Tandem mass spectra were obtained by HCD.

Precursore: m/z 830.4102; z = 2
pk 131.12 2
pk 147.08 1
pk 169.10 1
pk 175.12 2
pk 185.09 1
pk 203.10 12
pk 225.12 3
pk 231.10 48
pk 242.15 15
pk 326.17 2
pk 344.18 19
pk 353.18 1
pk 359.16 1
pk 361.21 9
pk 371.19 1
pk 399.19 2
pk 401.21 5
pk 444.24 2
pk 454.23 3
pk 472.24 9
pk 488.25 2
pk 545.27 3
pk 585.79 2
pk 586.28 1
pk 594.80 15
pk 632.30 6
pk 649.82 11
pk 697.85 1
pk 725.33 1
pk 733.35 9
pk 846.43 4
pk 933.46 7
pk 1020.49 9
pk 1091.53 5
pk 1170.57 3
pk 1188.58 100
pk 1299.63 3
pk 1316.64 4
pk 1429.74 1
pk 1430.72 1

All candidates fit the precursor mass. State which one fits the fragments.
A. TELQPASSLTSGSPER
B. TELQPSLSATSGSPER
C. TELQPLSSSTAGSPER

A: TELQPASSLTSGSPER.

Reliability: very high, 99%
Identified fragments:
175.12: y1 +R
401.21: y3 +PE
488.25: y4 +S
545.27: y5 +G
632.30: y6 +S
733.35: y7 +T
846.43: y8 +L
933.46: y9 +S
1020.49: y10 +S
1091.53: y11 +A
1188.58: y12 +P
594.80: y12++
1316.64: y13 +Q
231.10: b2 +TE
344.18: b3 +L
472.24: b4 +Q
1170.57: y12-H2O
585.79: y12-H2O++
586.28: y12-NH3++
1299.63: y13-NH3
649.82: y13-H2O++
326.17: b3-H2O
454.23: b4-H2O
203.10: a2
444.24: a4
169.10: int. PA
185.09: int. SP
242.15: int. LQ
353.18: int. ELQ-H2O
371.19: int. ELQ